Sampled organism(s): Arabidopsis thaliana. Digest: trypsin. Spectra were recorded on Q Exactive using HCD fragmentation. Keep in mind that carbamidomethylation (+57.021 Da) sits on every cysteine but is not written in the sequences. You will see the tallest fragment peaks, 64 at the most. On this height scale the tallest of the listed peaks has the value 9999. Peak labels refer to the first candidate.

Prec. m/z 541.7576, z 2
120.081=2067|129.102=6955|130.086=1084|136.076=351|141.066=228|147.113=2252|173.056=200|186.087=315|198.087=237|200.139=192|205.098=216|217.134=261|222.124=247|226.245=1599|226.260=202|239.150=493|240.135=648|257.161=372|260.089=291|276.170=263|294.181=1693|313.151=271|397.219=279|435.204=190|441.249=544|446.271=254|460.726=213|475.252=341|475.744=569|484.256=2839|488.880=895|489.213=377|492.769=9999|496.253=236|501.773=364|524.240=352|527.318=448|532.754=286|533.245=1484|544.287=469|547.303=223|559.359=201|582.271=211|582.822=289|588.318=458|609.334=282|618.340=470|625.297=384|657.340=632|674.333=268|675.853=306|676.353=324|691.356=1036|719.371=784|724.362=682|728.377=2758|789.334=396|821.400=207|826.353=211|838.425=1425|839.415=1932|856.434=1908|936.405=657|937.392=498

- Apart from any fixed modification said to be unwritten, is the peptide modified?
  Yes, specifically phosphorylation on S4.

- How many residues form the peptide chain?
  Its length is 8 residues.

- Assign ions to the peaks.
  y1 +K = 147.113; y2 +F = 294.181; y3 +F = 441.249; y4 +F = 588.318; y6 +AS(ph) = 826.353; b2 +KQ = 257.161; b6 = 789.334; b7 +F = 936.405; y1-18 = 129.102; y1-17 = 130.086; y2-18 = 276.170; y5-98 = 657.340; y6-98 = 728.377; y7-98 = 856.434; y7-17 = 937.392; b2-18 = 239.150; b2-17 = 240.135; b4-98 = 397.219; b5-98 = 544.287; b6-98 = 691.356; b7-98 = 838.425; parent-98(2+) = 492.769; parent-18(2+) = 532.754; parent-17(2+) = 533.245; imm(F) = 120.081

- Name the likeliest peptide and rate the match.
  KQAS(ph)FFFK
Reliability: 0.99
Not ruled out: none close

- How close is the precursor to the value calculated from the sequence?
  The m/z should be 541.7572 in theory, so the error is +0.8 ppm.

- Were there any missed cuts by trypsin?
  The missed-cleavage count is 1, with no cut after K1.

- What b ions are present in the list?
  b2, b6 and b7.